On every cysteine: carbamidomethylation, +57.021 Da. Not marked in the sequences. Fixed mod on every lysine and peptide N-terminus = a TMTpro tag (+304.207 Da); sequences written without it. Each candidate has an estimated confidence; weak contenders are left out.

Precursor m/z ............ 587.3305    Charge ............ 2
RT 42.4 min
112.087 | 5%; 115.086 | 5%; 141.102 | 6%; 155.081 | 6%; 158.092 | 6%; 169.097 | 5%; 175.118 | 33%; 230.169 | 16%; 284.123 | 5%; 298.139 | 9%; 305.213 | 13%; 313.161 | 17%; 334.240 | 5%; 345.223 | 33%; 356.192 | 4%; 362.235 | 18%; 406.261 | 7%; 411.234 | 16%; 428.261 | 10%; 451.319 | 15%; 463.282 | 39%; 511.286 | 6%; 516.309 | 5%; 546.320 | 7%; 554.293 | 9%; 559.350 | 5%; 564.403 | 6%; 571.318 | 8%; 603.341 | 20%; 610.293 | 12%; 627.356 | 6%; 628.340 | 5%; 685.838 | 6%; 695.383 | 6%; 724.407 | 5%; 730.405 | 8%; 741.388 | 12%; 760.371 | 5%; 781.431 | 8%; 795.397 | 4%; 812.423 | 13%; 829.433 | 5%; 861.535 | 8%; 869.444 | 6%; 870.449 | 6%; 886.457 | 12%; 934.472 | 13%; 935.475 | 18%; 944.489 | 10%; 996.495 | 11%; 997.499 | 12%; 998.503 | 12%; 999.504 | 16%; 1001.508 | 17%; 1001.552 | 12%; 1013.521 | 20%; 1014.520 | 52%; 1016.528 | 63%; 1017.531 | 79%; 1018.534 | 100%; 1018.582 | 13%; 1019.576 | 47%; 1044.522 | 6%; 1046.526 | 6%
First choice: GPSGPQ[Deamidated]GIR 98%
Mods: deamidation on Q6
Theoretical neutral mass: 1172.6474 Da
Share of listed intensity explained: 20%
Backbone bonds with an ion: 6 of 8
Protein: Collagen alpha-2(I) chain (COL1A2, P08123)
Position in protein: 997-1005
Organism: Homo sapiens
Stretches of unproven order: P2-S3, P5-Q6
Marked peaks: imm(R-NH3) = 112.087 | y1-NH3 = 158.092 | y1 = 175.118 | cleaved tag = 305.213 | a1 = 334.240 | y3 = 345.223 | b1 = 362.235 | b3 = 546.320 | y5-NH3 = 554.293 | y5 = 571.318 | b4 = 603.341 | y6 = 628.340 | y8-NH3 = 795.397 | y8 = 812.423 | b6 = 829.433 | b7 = 886.457

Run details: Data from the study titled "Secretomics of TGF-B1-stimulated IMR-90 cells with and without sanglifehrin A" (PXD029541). Derived from Homo sapiens. Recorded for this sample: strain: IMR-90; material: lung fibroblast culture supernatant (secretome); method: TMT multiplexed, Orbitrap Fusion Lumos; extract: tryptic peptides. Enzymatic digestion was performed using trypsin.